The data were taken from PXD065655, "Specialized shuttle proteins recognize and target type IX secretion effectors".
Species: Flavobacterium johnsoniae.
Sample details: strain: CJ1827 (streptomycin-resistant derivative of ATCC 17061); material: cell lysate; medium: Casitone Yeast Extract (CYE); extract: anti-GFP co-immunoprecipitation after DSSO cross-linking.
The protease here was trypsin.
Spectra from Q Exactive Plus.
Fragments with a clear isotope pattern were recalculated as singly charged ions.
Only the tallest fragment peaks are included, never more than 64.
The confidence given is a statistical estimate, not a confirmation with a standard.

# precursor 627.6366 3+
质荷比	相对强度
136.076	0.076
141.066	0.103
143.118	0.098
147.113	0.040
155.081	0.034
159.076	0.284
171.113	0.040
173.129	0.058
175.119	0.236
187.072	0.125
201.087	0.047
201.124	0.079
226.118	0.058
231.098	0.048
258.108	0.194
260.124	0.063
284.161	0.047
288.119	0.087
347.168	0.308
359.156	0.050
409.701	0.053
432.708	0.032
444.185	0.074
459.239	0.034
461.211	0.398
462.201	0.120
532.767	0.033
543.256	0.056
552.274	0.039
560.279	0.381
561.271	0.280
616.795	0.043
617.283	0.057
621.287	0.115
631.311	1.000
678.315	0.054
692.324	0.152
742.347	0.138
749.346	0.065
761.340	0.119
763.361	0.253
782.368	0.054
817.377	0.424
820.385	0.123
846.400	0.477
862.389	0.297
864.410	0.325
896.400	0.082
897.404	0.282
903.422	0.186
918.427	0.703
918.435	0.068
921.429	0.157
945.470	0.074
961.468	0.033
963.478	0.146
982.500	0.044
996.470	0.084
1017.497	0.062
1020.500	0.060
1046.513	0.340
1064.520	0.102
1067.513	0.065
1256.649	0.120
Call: KYEAEAATVTE[Carbamidomethyl]AVNGDR - fairly high
Modifications: carbamidomethylation on E11 | Backbone bonds with an ion: 11 of 16 | Residues the ladder does not order: K1-E5, G15-D16
Ions assigned:
136.076 → immonium Y
143.118 → internal-AV-CO
171.113 → internal-AV
173.129 → internal-TV-CO
175.119 → y1
201.087 → internal-EA
201.124 → internal-TV
258.108 → internal-E[Carbamidomethyl]A
260.124 → internal-TE[Carbamidomethyl]-CO
288.119 → internal-TE[Carbamidomethyl]
347.168 → y3
359.156 → internal-TE[Carbamidomethyl]A
432.708 → b8^2
444.185 → y4-NH3
461.211 → y4
532.767 → b10^2
543.256 → y5-NH3
560.279 → y5
616.795 → b11-H2O^2
617.283 → b11-NH3^2
621.287 → b5
631.311 → y6
692.324 → b6
763.361 → b7
817.377 → y7
846.400 → b8-H2O
864.410 → b8
918.427 → y8
945.470 → b9-H2O
963.478 → b9
1017.497 → y9
1046.513 → b10-H2O
1064.520 → b10